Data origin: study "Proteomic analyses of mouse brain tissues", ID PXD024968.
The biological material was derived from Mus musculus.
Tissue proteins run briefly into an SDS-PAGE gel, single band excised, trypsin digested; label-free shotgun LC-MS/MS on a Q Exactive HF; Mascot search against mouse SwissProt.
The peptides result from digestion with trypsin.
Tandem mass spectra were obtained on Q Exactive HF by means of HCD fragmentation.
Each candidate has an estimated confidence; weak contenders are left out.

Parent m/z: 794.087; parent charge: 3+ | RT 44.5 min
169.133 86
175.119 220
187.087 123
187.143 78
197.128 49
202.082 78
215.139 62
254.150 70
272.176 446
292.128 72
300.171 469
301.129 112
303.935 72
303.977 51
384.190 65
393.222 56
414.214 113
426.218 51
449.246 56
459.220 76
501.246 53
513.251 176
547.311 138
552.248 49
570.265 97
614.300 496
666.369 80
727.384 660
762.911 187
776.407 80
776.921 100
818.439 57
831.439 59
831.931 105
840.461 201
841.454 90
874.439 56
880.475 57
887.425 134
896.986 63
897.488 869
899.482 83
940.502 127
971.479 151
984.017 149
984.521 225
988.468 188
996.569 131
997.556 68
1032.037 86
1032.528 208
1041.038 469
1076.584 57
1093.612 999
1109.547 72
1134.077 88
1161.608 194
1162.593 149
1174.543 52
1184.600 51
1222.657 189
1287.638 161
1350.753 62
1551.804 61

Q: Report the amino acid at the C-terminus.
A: Residue: arginine (R).

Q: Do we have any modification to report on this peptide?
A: No modifications to list.

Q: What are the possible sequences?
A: IWNSSLQSNKEPVGILTSNHR (99%)

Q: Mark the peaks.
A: 169.133 [int(PV-CO)]; 175.119 [y1+]; 187.143 [int(LT-CO)]; 197.128 [int(PV)]; 202.082 [int(NS)]; 215.139 [int(LT)]; 254.150 [int(PVG)]; 272.176 [a2+]; 300.171 [b2+]; 301.129 [int(WN)]; 414.214 [b3+]; 426.218 [y3+]; 449.246 [y8++]; 459.220 [int(SNKE)]; 501.246 [b4+]; 513.251 [y4+]; 547.311 [y10++]; 570.265 [b5-H2O+]; 614.300 [y5+]; 727.384 [y6+]; 776.407 [y14++]; 831.439 [y15-H2O++]; 831.931 [y15-NH3++]; 840.461 [y7+]; 896.986 [y16++]; 897.488 [y8+]; 940.502 [y17++]; 984.017 [y18++]; 984.521 [y18++ M+1]; 996.569 [y9+]; 1032.037 [y19-H2O++]; 1032.528 [y19-NH3++]; 1041.038 [y19++]; 1076.584 [y10-NH3+]; 1093.612 [y10+]; 1134.077 [y20++]; 1222.657 [y11+]; 1287.638 [b11+]; 1350.753 [y12+]

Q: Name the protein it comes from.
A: Carnitine O-acetyltransferase (Crat, P47934), residues 236 to 256.

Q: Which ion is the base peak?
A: m/z 1093.612: y10+, the last 10 residues (PVGILTSNHR), charge 1+.

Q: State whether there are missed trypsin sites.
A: n = 1; after K10.